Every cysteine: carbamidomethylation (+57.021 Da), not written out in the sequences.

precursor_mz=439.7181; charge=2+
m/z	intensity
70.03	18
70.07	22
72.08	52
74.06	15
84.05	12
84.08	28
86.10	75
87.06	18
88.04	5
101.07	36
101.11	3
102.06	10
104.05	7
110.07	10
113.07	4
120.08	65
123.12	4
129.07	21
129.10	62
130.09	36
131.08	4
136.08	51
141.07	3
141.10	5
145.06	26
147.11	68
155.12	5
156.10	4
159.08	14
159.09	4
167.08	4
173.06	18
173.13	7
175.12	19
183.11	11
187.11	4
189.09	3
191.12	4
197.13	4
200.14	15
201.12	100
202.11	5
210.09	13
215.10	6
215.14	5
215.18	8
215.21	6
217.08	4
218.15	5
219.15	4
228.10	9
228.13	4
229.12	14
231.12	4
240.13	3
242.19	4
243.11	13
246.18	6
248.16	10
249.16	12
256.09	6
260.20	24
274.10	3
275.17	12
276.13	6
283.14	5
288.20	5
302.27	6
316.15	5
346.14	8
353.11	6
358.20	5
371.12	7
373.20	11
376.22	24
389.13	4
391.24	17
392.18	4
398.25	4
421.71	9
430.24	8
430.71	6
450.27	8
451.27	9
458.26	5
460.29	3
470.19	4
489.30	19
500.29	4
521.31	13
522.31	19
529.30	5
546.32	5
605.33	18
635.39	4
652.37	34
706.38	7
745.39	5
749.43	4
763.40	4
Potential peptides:
  N[Deamidated]GTDVMLK [99%]
Modified residues: deamidation on N1
Error: +0.1 ppm
Backbone bonds with an ion: 7 of 7
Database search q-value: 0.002
From protein: Aminomethyltransferase (Esi_0046_0033, D7G1U3)
Position in protein: 389-396
Protein's organism: Ectocarpus siliculosus
Order not shown by the fragments: none
Annotated peaks: 86.10 (L/I immonium); 147.11 (y1); 129.10 (y1-H2O); 72.08 (V immonium); 130.09 (y1-NH3); 84.08 (K-NH3 immonium); 145.06 (a2); 260.20 (y2); 605.33 (y5); 173.06 (b2); 391.24 (y3); 74.06 (T immonium); 373.20 (y7-H2O^2); 346.14 (internal DVM); 706.38 (y6); 371.12 (b4-H2O); 104.05 (M immonium); 430.71 (parent-H2O^2); 256.09 (b3-H2O); 88.04 (a1); 316.15 (internal TDV); 745.39 (y7-H2O); 242.19 (y2-H2O); 389.13 (b4); 470.19 (b5-H2O); 763.40 (y7); 101.11 (K immonium); 274.10 (b3)

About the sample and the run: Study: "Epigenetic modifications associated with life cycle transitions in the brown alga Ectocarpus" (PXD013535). The sample was taken from Ectocarpus siliculosus. Sample details: strain: Ec32; material: histones from isolated nuclei; extract: acid-extracted histones, SDS-PAGE gel band, protease digest. Proteolytic enzyme: trypsin. Precursors were fragmented using HCD; instrument: Q Exactive HF-X.